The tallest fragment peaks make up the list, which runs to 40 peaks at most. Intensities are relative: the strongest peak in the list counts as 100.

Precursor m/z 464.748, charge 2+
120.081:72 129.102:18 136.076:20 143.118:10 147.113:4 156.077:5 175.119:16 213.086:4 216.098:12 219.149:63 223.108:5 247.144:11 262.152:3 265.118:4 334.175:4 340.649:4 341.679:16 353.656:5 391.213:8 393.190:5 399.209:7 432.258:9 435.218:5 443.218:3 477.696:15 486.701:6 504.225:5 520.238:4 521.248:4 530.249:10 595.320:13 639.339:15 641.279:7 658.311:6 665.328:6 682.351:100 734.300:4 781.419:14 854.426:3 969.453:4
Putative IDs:
1. FVSYKER (prob. 98%)
Mods: none
Molecular formula: C43H65N11O12
Matched intensity: 67%
Bond coverage: 5 of 6
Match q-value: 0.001
Precursor neutral mass: 927.481 Da
Termini: one end was not made by the enzyme
Peak annotations:
120.081 72 imm F
129.102 18 ?
136.076 20 imm Y
143.118 10 ?
147.113 4 ?
156.077 5 ?
175.119 16 y1+
213.086 4 ?
216.098 12 ?
219.149 63 a2+
223.108 5 ?
247.144 11 b2+
262.152 3 ?
265.118 4 ?
334.175 4 b3+
340.649 4 ?
341.679 16 y5++
353.656 5 ?
391.213 8 y6++
393.190 5 ?
399.209 7 ?
432.258 9 y3+
435.218 5 ?
443.218 3 ?
477.696 15 ?
486.701 6 ?
504.225 5 ?
520.238 4 ?
521.248 4 ?
530.249 10 ?
595.320 13 y4+
639.339 15 ?
641.279 7 ?
658.311 6 ?
665.328 6 y5-NH3+
682.351 100 y5+
734.300 4 ?
781.419 14 y6+
854.426 3 ?
969.453 4 ?

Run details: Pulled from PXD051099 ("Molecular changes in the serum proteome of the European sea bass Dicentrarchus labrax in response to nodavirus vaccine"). Species sampled: Dicentrarchus labrax. The sample: material: blood serum. Protein digestion was performed with trypsin. The measurements were made on Orbitrap Exploris 480.